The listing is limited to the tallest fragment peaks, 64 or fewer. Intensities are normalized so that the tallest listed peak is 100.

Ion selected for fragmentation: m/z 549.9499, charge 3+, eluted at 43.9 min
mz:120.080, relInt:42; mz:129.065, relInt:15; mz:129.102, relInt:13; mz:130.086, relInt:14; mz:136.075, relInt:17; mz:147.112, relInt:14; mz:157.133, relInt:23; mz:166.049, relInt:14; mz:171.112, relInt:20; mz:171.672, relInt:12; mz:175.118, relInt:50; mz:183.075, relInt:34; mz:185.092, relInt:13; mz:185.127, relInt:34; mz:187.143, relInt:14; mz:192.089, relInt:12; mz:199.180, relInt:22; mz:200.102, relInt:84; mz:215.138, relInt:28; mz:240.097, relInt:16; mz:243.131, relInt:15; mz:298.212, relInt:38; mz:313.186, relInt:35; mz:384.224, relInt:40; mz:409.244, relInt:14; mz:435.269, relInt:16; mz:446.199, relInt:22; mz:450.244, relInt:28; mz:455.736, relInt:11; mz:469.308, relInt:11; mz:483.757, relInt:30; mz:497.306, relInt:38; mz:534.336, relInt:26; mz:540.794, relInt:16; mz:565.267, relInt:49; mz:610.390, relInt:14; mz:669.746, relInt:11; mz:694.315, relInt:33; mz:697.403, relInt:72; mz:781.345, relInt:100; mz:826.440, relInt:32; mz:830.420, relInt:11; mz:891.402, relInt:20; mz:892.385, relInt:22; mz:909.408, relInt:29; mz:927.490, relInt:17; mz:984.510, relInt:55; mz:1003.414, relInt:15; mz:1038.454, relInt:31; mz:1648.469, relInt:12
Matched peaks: {"y1": 175.12, "y3": 450.24, "y4": 565.27, "y5": 694.32, "y6": 781.35, "y7": 909.41, "y8": 1038.45, "b2": 200.10, "b3": 313.19, "b4": 384.22, "b5": 497.31, "b6": 610.39, "y7-NH3": 892.39, "y7-H2O++": 446.20, "b2-NH3": 183.08, "internal-IA-CO": 157.13, "internal-IA": 185.13, "internal-IAL": 298.21, "imm(F)": 120.08}
ID: AQIALLEQSEDFQR (secure)
PTMs: none; Molecular formula: C71H114N20O25; Precursor mass error: +0.9 ppm; Cleavages seen: 11 of 13; Organism: Caenorhabditis elegans; Observed mass: 1646.828 Da; Order taken from the database: A1-Q2, F12-Q13

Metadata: The biological material was derived from Caenorhabditis elegans. Experimental condition: material: embryos; treatment: heat stress (26 °C); extract: GFP-Trap immunoprecipitation. Enzyme used for proteolysis: trypsin. Which instrument and fragmentation? Orbitrap Exploris 480 and HCD.